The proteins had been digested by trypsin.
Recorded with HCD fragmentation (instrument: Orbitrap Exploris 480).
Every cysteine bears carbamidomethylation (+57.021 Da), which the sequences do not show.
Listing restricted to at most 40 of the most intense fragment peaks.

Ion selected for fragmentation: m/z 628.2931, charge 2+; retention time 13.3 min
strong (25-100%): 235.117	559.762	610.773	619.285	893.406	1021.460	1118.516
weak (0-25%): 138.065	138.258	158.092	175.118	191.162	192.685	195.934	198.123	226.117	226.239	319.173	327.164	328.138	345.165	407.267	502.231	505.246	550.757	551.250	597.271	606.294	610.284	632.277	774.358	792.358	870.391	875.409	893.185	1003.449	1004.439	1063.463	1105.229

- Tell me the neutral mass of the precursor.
  1254.572 Da, found by subtracting 1.00728 from the m/z and multiplying the difference by 2.

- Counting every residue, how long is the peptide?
  Length: 11 residues.

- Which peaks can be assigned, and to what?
  y1-17 (158.092) | y1 (175.118) | int PQ-28 (198.123) | int PQ (226.117) | b2 (235.117) | y3 (319.173) | int PQT (327.164) | b3-18 (345.165) | y9-18(2+) (502.231) | y4 (505.246) | y10-18(2+) (550.757) | y10-17(2+) (551.250) | y10(2+) (559.762) | y5 (606.294) | precursor-18(2+) (619.285) | b6-18 (632.277) | y7 (792.358) | y8 (893.406) | y9-18 (1003.449) | y9-17 (1004.439) | y9 (1021.460) | b10-18 (1063.463) | y10 (1118.516)

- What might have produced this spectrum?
  HPQTGETWSGR
Confidence: 0.99

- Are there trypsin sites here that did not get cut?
  Count: 0.

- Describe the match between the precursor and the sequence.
  Theory gives m/z 628.2944; the error is then -2.0 ppm.

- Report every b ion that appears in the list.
  b2.